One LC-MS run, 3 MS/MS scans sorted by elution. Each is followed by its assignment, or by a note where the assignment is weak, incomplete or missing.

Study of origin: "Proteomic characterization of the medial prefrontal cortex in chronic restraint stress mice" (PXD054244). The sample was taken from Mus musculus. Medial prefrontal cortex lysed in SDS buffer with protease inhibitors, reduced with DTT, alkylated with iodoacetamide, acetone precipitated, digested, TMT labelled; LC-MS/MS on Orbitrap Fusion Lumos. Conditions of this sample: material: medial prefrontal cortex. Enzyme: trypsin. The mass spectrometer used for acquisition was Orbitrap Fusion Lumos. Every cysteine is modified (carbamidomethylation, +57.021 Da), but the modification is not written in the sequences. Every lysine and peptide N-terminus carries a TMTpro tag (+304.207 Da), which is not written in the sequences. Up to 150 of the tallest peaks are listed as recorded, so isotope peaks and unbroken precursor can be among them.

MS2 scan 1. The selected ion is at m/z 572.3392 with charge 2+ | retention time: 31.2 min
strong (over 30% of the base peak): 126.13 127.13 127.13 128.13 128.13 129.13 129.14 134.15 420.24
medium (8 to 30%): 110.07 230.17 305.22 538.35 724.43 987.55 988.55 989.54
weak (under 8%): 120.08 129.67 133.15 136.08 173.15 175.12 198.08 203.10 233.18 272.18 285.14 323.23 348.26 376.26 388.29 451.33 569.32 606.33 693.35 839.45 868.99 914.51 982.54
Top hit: no peptide assigned

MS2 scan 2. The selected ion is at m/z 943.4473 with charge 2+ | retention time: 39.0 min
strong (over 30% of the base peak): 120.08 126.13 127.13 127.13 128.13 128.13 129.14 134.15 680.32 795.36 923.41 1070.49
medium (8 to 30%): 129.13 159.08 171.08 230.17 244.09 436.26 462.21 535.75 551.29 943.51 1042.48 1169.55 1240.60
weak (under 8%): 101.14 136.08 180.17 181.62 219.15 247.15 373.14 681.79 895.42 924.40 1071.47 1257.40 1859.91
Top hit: not identified

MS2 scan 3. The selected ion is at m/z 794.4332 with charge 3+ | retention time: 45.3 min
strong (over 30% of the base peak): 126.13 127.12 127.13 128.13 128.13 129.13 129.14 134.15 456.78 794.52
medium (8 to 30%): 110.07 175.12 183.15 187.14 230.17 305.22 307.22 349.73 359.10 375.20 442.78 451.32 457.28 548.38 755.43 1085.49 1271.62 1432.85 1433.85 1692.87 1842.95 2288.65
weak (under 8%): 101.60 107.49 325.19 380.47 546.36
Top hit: no peptide assigned